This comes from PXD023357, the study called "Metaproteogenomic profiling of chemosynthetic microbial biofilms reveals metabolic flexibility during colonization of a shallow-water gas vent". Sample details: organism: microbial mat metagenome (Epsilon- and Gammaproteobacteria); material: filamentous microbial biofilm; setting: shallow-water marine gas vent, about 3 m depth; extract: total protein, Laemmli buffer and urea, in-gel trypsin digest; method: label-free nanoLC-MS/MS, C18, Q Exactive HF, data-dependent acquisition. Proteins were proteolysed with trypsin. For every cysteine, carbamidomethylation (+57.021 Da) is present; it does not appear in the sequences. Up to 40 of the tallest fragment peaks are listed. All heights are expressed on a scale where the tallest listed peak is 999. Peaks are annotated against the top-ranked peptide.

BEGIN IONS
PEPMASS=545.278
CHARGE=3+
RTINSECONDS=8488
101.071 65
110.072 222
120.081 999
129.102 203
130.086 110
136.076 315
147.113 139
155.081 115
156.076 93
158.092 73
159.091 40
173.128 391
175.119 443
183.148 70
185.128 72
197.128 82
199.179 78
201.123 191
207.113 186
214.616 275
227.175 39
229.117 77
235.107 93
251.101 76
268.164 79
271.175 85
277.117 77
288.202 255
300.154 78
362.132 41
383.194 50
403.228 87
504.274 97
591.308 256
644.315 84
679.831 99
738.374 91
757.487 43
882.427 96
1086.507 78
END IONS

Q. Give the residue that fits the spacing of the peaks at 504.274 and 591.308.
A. The two peaks differ by 87.034; this matches serine (S), residue mass 87.032.

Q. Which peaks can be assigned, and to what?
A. 120.081: imm(F), 158.092: y1-NH3, 173.128: a2, 175.119: y1, 201.123: b2, 207.113: SF-CO internal, 229.117: VE internal, 235.107: SF internal, 403.228: y3, 504.274: y4, 591.308: y5, 738.374: y6, 882.427: y8, 1086.507: y10

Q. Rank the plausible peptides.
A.
1) TVSFIGFGSFSTVER, 99%

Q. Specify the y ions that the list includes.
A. y1, y3, y4, y5, y6, y8 and y10.

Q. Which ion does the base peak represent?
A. Ion imm(F) is the peak at m/z 120.081: the immonium ion of phenylalanine.

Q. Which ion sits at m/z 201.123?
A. mz=201.123; ion=b2; description=the first 2 residues (TV), charge 1+